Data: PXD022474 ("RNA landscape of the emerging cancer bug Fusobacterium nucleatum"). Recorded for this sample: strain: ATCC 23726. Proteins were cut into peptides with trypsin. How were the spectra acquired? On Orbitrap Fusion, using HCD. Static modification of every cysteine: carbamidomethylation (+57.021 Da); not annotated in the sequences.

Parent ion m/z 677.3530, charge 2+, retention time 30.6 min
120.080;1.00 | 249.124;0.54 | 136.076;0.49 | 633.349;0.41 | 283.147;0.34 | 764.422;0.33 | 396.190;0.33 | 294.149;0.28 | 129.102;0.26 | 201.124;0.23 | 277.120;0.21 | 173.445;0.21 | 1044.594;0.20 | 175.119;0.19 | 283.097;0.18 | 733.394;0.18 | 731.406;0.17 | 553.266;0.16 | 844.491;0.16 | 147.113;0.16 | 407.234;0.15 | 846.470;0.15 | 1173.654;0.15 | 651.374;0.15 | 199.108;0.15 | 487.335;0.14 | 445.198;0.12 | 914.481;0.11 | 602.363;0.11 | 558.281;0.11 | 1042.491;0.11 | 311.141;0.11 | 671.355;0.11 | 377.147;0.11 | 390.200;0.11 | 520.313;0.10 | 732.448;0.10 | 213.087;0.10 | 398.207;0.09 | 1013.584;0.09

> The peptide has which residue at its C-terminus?
Lysine, K.

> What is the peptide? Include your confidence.
FEDTEVLLIM(+15.99)K
P(correct): 0.99

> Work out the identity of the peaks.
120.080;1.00 [immonium F] | 249.124;0.54 [a2] | 136.076;0.49 [unknown] | 633.349;0.41 [unknown] | 283.147;0.34 [unknown] | 764.422;0.33 [unknown] | 396.190;0.33 [unknown] | 294.149;0.28 [y2] | 129.102;0.26 [y1-H2O] | 201.124;0.23 [unknown] | 277.120;0.21 [b2] | 173.445;0.21 [unknown] | 1044.594;0.20 [unknown] | 175.119;0.19 [unknown] | 283.097;0.18 [unknown] | 733.394;0.18 [unknown] | 731.406;0.17 [unknown] | 553.266;0.16 [unknown] | 844.491;0.16 [y7-NH3] | 147.113;0.16 [y1] | 407.234;0.15 [y3] | 846.470;0.15 [unknown] | 1173.654;0.15 [unknown] | 651.374;0.15 [unknown] | 199.108;0.15 [unknown] | 487.335;0.14 [unknown] | 445.198;0.12 [unknown] | 914.481;0.11 [unknown] | 602.363;0.11 [unknown] | 558.281;0.11 [unknown] | 1042.491;0.11 [unknown] | 311.141;0.11 [unknown] | 671.355;0.11 [unknown] | 377.147;0.11 [unknown] | 390.200;0.11 [y3-NH3] | 520.313;0.10 [y4] | 732.448;0.10 [unknown] | 213.087;0.10 [unknown] | 398.207;0.09 [unknown] | 1013.584;0.09 [y9-CH4SO]

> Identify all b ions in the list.
b2.

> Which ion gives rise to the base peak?
The m/z 120.080 peak is immonium F, meaning the immonium ion of phenylalanine.